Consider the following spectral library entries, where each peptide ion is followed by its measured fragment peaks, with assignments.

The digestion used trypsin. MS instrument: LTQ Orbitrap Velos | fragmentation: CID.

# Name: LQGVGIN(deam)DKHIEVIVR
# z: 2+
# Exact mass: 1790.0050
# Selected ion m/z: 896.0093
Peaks
387.271 <10> "y3"
438.235 <7> "b5-17"
486.339 <27> "y4"
557.253 <5>
574.302 <7>
615.381 <27> "y5"
683.372 <14> "b7"
696.899 <7>
697.394 <28> "y12(2+)"
728.467 <29> "y6"
746.929 <17> "y13(2+)"
762.451 <13>
763.456 <14>
766.434 <14> "y14-18(2+)"
774.943 <17>
775.438 <100> "y14(2+)"
798.396 <19> "b8"
829.449 <8>
830.956 <13> "y15-17(2+)"
831.458 <17> "y15-17(2+)+i"
865.526 <64> "y7"
869.985 <7>
876.490 <6>
877.460 <8>
878.010 <10>
878.495 <54>
926.496 <14> "b9"
993.620 <50> "y8"
1045.543 <20> "b10-18"
1108.649 <51> "y9"
1176.637 <17> "b11"
1215.693 <16>
1223.675 <40> "y10"
1305.683 <14> "b12"
1329.728 <8>
1336.762 <7> "y11"
1393.776 <30> "y12"
1404.747 <11> "b13"
1549.876 <11> "y14"
1616.895 <10> "b15"
Assignment confidence: very high